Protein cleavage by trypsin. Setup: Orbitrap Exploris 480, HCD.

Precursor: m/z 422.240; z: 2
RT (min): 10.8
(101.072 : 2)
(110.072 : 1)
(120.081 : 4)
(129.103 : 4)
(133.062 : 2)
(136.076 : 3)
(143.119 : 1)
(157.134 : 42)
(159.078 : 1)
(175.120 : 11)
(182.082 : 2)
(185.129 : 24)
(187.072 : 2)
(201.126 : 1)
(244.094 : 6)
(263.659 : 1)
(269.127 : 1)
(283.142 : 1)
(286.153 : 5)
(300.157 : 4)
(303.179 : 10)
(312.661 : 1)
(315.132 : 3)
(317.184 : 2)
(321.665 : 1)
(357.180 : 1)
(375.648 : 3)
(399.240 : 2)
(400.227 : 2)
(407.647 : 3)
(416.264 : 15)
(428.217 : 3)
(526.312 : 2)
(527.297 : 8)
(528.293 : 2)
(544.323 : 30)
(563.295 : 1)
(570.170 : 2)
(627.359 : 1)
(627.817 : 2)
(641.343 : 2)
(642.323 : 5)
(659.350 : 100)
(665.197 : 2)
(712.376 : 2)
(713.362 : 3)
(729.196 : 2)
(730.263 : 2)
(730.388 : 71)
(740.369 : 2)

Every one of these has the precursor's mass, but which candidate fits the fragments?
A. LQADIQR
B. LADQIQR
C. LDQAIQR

Candidate B: LADQIQR. Totals of matched b and y ions: 5 for A, 9 for B and 6 for C.

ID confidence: 99%
Explained peaks: {"Q immonium": 101.072, "a2+": 157.134, "int. AD-CO": 159.078, "y1+": 175.120, "b2+": 185.129, "int. AD": 187.072, "int. DQ": 244.094, "y2-NH3+": 286.153, "b3+": 300.157, "y2+": 303.179, "int. ADQ": 315.132, "y5-NH3++": 321.665, "int. DQI": 357.180, "y3-NH3+": 399.240, "y3+": 416.264, "b4+": 428.217, "y4-H2O+": 526.312, "y4-NH3+": 527.297, "y4+": 544.323, "y5-H2O+": 641.343, "y5-NH3+": 642.323, "y5+": 659.350, "y6-H2O+": 712.376, "y6-NH3+": 713.362, "y6+": 730.388}